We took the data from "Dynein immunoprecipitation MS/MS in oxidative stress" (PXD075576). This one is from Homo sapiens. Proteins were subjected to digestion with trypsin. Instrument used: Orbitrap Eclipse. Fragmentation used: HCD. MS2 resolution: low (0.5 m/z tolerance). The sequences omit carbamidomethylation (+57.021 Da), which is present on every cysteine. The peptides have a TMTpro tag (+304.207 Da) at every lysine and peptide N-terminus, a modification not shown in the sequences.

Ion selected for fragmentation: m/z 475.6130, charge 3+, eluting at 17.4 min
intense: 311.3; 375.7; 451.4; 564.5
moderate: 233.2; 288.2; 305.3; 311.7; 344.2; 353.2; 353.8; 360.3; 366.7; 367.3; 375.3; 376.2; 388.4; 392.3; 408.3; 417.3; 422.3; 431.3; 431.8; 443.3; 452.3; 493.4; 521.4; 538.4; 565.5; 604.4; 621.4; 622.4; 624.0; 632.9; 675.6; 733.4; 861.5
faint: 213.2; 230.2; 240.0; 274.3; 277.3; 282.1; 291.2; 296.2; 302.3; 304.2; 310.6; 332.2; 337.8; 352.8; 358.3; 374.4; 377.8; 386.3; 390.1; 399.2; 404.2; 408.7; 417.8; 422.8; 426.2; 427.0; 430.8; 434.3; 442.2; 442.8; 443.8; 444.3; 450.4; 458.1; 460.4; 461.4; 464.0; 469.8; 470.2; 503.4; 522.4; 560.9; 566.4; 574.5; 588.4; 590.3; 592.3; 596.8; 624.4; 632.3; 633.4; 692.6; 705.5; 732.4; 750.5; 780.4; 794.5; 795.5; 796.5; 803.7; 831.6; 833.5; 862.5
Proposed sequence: TDDPQLK (0.45); alternatively TDDPQIK (0.45)
Measured neutral mass: 1423.817 Da
Peak assignments (top candidate):
m/z 451.4: y1
m/z 564.5: y2
m/z 692.6: y3
m/z 521.4: b2
m/z 733.4: b4
m/z 367.3: b4^2
m/z 861.5: b5
m/z 431.3: b5^2
m/z 675.6: y3-17
m/z 493.4: a2
m/z 452.3: y1+i
m/z 522.4: b2+i
m/z 565.5: y2+i
m/z 862.5: b5+i